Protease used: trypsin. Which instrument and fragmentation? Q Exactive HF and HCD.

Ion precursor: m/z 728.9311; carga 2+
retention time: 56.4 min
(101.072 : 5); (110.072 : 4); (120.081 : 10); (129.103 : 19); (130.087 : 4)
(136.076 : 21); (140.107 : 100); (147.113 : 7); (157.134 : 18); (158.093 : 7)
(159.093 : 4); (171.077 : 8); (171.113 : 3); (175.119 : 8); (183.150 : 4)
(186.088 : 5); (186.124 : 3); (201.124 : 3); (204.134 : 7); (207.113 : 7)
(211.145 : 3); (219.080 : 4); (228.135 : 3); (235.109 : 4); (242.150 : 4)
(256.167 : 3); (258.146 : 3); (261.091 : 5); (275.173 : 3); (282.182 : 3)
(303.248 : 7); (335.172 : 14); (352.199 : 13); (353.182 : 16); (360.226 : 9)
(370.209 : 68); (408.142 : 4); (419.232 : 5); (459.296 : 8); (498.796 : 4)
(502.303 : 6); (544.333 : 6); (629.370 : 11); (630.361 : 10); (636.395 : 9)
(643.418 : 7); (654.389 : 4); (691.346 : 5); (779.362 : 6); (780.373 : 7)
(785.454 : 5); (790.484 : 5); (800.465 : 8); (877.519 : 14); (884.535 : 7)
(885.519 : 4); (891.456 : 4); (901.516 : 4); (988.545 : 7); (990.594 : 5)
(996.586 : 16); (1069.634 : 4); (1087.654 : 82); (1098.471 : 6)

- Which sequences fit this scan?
  NAK(prop)PLSFK(prop)VGVGK, probability 90%

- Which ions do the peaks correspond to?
  1087.654: y(10)
370.209: b(3)
129.103: y(1)-H2O
353.182: b(3)-NH3
877.519: y(8)
352.199: b(3)-H2O
629.370: internal PLSFK(prop)
120.081: imm(F)
360.226: y(4)
636.395: y(11)++
459.296: y(5)
204.134: y(2)
147.113: y(1)
643.418: y(6)
158.093: a(2)
207.113: internal SF-CO
544.333: y(10)++
990.594: y(9)
186.088: b(2)
790.484: y(7)
419.232: internal SFK(prop)
235.109: internal SF
183.150: internal PL-CO
130.087: y(1)-NH3
1069.634: y(10)-H2O
211.145: internal PL
186.124: y(2)-H2O
201.124: internal LS
256.167: internal AK(prop)
282.182: internal K(prop)P

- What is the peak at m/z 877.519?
  What appears at m/z 877.519 is y(8), namely the last 8 residues (SFKVGVGK), charge 1+.

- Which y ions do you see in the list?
  y1, y2, y4, y5, y6, y7, y8, y9, y10 and y11.

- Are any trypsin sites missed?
  None present.